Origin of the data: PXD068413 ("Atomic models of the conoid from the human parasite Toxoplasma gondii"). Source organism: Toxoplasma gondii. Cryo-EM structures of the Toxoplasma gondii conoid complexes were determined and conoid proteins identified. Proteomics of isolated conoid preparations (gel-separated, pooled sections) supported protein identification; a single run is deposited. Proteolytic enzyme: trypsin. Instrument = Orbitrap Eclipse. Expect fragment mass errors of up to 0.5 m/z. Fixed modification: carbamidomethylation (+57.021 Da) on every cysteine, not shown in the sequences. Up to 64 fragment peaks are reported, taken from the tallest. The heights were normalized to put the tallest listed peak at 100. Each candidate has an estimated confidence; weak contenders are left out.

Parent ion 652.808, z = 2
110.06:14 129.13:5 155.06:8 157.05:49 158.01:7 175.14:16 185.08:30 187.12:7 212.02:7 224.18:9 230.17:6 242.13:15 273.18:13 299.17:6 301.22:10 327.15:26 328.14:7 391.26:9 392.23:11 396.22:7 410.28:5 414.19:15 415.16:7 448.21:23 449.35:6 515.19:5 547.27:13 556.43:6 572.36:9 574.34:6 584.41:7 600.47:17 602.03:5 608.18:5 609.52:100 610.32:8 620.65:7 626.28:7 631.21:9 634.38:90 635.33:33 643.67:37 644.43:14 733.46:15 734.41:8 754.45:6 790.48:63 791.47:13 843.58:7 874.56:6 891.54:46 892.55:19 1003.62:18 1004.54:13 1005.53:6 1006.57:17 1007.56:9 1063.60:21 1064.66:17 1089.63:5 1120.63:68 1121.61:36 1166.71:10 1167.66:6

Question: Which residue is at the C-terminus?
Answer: Arginine, symbol R.

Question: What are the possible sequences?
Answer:
- SPGGDTGVSVGSER (0.99)

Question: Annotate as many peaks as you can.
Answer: y13++ at 609.52, y6 at 634.38, y12 at 1120.63, y8 at 790.48, a2 or y1-H2O at 157.05, y9 at 891.54, precursor-H2O++ at 643.67, y12 isotope at 1121.61, y6 isotope at 635.33, b2 at 185.08, y4 at 448.21, y11 at 1063.60, y9 isotope at 892.55, y13-H2O++ at 600.47, y11 isotope at 1064.66, y10 at 1006.57, y1 at 175.14, b5 at 414.19, b3 at 242.13, y7 at 733.46, y8 isotope at 791.47, y5 at 547.27, y3 at 391.26, y10 isotope at 1007.56, b7 at 572.36, b3-H2O at 224.18, y7 isotope at 734.41, b5-H2O at 396.22, y9-NH3 at 874.56, b4 at 299.17, y4 isotope at 449.35, b6 at 515.19

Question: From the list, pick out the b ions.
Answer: b2, b3, b4, b5, b6 and b7.

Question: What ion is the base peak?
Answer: m/z 609.52 is identified as y13++, representing the last 13 residues (PGGDTGVSVGSER), charge 2+.

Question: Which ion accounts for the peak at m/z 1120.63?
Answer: That's y12 at m/z 1120.63, in other words the last 12 residues (GGDTGVSVGSER), charge 1+.

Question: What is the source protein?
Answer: CLU central domain-containing protein (TGME49_298010, S8FEI7), residues 254 to 267.